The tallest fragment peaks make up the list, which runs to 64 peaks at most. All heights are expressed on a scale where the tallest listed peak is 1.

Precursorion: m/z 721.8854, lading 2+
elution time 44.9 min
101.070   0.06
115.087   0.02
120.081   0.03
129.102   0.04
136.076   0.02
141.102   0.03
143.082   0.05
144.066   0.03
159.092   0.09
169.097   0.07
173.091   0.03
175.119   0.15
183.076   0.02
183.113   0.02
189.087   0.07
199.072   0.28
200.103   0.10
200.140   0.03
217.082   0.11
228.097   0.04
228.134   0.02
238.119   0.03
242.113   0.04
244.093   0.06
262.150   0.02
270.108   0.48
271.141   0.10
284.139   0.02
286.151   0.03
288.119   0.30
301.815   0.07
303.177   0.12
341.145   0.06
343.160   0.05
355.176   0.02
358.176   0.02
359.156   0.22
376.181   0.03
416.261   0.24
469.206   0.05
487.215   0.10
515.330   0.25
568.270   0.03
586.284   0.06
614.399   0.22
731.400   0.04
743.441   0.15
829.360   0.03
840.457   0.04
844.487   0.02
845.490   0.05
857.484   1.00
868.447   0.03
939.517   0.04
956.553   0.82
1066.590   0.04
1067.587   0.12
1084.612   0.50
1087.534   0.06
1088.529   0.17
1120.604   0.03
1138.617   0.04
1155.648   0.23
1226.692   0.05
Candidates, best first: {"N(deam)TAAQVNEVVLQR": "99%"}
PTMs: deamidation on N1
Calculated mass: 1441.7525 Da
Precursor mass error: +2.6 ppm
Matched intensity: 85%
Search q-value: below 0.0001
Precursor neutral mass: 1441.756 Da
Order taken from the database: N1-T2
Assigned peaks: 175.12 -> y1, 303.18 -> y2, 416.26 -> y3, 515.33 -> y4, 614.40 -> y5, 743.44 -> y6, 857.48 -> y7, 956.55 -> y8, 1084.61 -> y9, 1155.65 -> y10, 1226.69 -> y11, 217.08 -> b2, 288.12 -> b3, 359.16 -> b4, 487.22 -> b5, 586.28 -> b6, 286.15 -> y2-NH3, 840.46 -> y7-NH3, 939.52 -> y8-NH3, 1067.59 -> y9-NH3, 1138.62 -> y10-NH3, 199.07 -> b2-H2O, 270.11 -> b3-H2O, 341.15 -> b4-H2O, 469.21 -> b5-H2O, 568.27 -> b6-H2O, 189.09 -> a2, 115.09 -> int. AA-CO, 143.08 -> int. AA, 173.09 -> int. TA, 200.10 -> int. AQ, 200.14 -> int. QV-CO, 228.13 -> int. QV, 244.09 -> int. NE, 271.14 -> int. AAQ, 343.16 -> int. VNE, 101.07 -> imm(Q)

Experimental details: Source species: Sordaria macrospora. Digest: trypsin.